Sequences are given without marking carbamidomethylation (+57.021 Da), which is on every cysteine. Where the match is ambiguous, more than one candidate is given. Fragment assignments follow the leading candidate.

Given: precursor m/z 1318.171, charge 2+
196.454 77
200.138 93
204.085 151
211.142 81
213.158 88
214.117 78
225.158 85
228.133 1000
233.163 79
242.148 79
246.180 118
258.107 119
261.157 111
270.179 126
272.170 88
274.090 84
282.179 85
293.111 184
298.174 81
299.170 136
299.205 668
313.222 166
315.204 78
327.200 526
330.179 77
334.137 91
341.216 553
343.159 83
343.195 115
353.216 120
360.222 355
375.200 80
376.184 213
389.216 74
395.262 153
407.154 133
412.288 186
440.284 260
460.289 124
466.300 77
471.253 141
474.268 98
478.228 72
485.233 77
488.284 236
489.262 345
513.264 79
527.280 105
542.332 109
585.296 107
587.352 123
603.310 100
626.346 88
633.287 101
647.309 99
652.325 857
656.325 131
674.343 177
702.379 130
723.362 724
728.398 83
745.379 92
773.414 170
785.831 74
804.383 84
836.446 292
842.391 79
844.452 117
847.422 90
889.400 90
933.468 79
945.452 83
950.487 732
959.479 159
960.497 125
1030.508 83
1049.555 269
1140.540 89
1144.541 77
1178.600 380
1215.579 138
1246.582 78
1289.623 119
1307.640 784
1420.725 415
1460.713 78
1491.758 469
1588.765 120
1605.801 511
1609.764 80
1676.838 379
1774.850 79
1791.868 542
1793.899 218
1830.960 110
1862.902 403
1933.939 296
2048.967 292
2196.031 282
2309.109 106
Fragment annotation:
  246.18 y2
  360.22 y3
  489.26 y4
  652.33 y5
  723.36 y6
  836.45 y7
  950.49 y8
  1049.56 y9
  1178.60 y10
  1307.64 y11
  1420.73 y12
  1491.76 y13
  1605.80 y14
  1676.84 y15
  1791.87 y16
  1862.90 y17
  1933.94 y18
  2048.97 y19
  2196.03 y20
  2309.11 y21
  228.13 b3
  327.20 b4
  440.28 b5
  587.35 b6
  702.38 b7
  773.41 b8
  844.45 b9
  959.48 b10
  1030.51 b11
  343.20 y3-NH3
  471.25 y4-H2O
  933.47 y8-NH3
  1289.62 y11-H2O
  1588.77 y14-NH3
  1774.85 y16-NH3
  200.14 a3
  299.21 a4
  412.29 a5
  213.16 internal VL
  214.12 internal VN
  233.16 internal LF-CO
  258.11 internal DAA
  261.16 internal LF
  270.18 internal GVL
  293.11 internal YE
  299.17 internal NAI
  334.14 internal FDA
  341.22 internal AGVL
  343.16 internal EVN
  376.18 internal LFD
  407.15 internal YEN
ID: VAGVLFDAADANAIEEVNLAYENVK, very strong, 99%
Mods: none | Elemental formula: C117H183N29O40 | Cleavages seen: 21 of 24 | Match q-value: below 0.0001 | From protein: Cytoplasmic dynein 1 heavy chain 1 (DYNC1H1, A0A671V6I0) | Species: Sparus aurata | Precursor neutral mass: 2634.327 Da

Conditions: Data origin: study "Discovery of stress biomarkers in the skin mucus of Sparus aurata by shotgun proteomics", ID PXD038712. The material is from Sparus aurata. Recorded for this sample: material: skin mucus; treatment: hypoxia. Protease for the digest: trypsin. Mass spectrometer: Q Exactive.